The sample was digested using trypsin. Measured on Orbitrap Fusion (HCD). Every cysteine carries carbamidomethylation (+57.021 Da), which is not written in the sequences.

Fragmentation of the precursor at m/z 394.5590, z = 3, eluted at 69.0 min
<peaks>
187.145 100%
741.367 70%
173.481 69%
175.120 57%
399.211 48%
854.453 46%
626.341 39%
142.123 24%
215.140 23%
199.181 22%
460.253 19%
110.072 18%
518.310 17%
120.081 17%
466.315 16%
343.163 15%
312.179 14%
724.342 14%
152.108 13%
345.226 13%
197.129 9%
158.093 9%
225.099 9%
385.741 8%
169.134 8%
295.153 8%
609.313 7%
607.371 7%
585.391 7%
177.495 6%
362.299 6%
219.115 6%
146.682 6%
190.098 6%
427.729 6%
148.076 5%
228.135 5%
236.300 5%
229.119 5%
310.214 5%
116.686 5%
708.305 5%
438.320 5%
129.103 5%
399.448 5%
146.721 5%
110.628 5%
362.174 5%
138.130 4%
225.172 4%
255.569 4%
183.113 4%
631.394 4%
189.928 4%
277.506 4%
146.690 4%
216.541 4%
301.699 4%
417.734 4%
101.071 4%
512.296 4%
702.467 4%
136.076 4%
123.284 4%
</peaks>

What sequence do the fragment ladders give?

Precursor: m/z 394.5590; charge: 3+; neutral mass: 1180.655 Da.

The y series goes from the C-terminus, and its starting value is water plus a proton (19.018):
y1 175.120: +156.102 = R
y2 312.179: +137.059 = H
y3 399.211: +87.032 = S
y4 512.296: +113.085 = L/I
y5 626.341: +114.045 = N
y6 741.367: +115.026 = D
y7 854.453: +113.086 = L/I
MH+ exceeds the last y ion by 327.21, corresponding to a gap of unknown composition

Together the steps give (327.21 Da)LDNLSHR, with each open stretch written as its mass. L = Leu or Ile.

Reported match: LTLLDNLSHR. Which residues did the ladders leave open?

LTL accounts for the 327.21 gap (calc. 327.216).
Its calculated mass is 1180.656 Da, and the precursor gives 1180.655.

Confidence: very high, 99%
Matched peaks: [(175.12, "y1"), (312.18, "y2"), (399.21, "y3"), (512.30, "y4"), (626.34, "y5"), (741.37, "y6"), (854.45, "y7"), (427.73, "y7++"), (215.14, "b2"), (158.09, "y1-NH3"), (295.15, "y2-NH3"), (609.31, "y5-NH3"), (724.34, "y6-NH3"), (197.13, "b2-H2O"), (310.21, "b3-H2O"), (187.15, "a2"), (225.10, "internal SH"), (228.14, "internal NL"), (229.12, "internal LD"), (343.16, "internal LDN"), (110.07, "imm H")]